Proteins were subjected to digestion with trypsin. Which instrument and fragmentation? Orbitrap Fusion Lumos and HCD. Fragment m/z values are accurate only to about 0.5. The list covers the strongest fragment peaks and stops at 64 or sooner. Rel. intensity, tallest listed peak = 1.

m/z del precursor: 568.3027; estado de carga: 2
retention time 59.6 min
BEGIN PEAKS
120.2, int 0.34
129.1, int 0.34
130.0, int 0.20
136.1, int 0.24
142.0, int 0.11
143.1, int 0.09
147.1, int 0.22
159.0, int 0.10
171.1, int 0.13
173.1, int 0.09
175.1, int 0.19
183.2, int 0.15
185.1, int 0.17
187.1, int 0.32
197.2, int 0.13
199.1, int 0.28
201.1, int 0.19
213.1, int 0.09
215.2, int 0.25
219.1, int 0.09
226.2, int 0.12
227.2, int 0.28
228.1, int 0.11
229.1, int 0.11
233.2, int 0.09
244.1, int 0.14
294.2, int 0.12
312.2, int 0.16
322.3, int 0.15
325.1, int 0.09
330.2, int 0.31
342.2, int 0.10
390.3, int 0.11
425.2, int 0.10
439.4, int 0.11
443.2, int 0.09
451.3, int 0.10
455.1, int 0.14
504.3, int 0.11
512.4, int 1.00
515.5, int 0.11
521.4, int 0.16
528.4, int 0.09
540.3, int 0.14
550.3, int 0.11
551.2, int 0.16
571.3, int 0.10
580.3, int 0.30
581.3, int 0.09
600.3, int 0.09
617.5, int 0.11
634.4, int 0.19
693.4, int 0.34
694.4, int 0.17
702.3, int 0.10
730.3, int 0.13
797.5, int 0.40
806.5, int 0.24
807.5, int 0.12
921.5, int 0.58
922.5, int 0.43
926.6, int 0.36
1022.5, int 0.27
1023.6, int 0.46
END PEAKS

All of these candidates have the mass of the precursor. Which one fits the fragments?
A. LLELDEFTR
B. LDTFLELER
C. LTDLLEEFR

Answer: C, LTDLLEEFR. The matched b and y ions number 5 for A, 5 for B and 11 for C.

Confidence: 0.99
Ions assigned:
120.2 → immonium F
175.1 → y1
187.1 → a2
197.2 → b2-H2O
215.2 → b2
312.2 → b3-H2O
322.3 → y2
330.2 → b3
425.2 → b4-H2O
443.2 → b4
451.3 → y3
528.4 → a5
580.3 → y4
581.3 → y4 isotope
693.4 → y5
694.4 → y5 isotope
806.5 → y6
807.5 → y6 isotope
921.5 → y7
922.5 → y7 isotope
1022.5 → y8